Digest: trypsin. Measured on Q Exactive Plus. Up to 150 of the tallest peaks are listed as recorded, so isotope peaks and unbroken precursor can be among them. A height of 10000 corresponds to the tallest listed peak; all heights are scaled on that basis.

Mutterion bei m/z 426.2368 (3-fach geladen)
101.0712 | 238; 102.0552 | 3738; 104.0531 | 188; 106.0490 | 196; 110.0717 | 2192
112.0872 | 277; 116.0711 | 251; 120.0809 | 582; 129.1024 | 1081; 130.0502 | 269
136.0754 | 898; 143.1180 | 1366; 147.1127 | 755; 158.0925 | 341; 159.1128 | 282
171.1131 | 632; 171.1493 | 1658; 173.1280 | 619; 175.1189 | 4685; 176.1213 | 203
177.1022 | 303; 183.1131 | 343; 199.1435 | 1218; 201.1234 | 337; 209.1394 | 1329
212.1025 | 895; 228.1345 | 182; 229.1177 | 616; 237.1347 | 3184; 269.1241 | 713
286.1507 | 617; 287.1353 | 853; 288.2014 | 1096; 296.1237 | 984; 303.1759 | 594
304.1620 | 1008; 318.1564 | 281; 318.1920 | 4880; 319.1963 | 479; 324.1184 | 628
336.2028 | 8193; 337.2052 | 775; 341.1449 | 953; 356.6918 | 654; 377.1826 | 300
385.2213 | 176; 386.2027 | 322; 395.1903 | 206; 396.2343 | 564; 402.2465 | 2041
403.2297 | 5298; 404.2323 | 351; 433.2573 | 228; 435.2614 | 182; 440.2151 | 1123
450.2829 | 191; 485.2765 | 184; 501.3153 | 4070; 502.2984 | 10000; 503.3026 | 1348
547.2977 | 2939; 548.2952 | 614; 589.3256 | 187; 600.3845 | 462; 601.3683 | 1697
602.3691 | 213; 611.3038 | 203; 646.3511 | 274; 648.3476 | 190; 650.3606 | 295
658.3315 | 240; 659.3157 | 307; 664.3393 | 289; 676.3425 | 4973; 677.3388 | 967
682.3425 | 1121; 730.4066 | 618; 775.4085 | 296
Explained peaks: 502.2984 y4 | 336.2028 b3 | 403.2297 y3 | 676.3425 b6 | 318.1920 b3-18 | 175.1189 y1 | 102.0552 imm. E | 237.1347 b2 | 547.2977 b5 | 110.0717 imm. H | 601.3683 y5 | 171.1493 internal-VV-28 | 503.3026 y4 iso1 | 209.1394 a2 | 199.1435 internal-VV | 440.2151 internal-VPNE | 304.1620 y2 | 341.1449 internal-PNE | 212.1025 internal-PN | 287.1353 y2-17 | 337.2052 b3 iso1 | 730.4066 y6 | 286.1507 y2-18 | 229.1177 internal-EV | 319.1963 b3-18 iso1 | 404.2323 y3 iso1 | 158.0925 y1-17 | 201.1234 internal-EV-28 | 386.2027 y3-17 | 659.3157 b6-17 | 775.4085 b7 | 112.0872 imm. R-17 | 658.3315 b6-18 | 433.2573 b4 | 602.3691 y5 iso1 | 176.1213 y1 iso1 | 648.3476 a6 | 485.2765 y4-17 | 385.2213 y3-18
Interpretation: HVVPNEVVVQ(deam)R (very strong)
PTMs: deamidation on Q10
Precursor error: -3.9 ppm
Share of listed intensity explained: 73%
Taxon: Bos taurus
Measured neutral mass: 1275.689 Da
Residues whose order the peaks leave open: H1-V2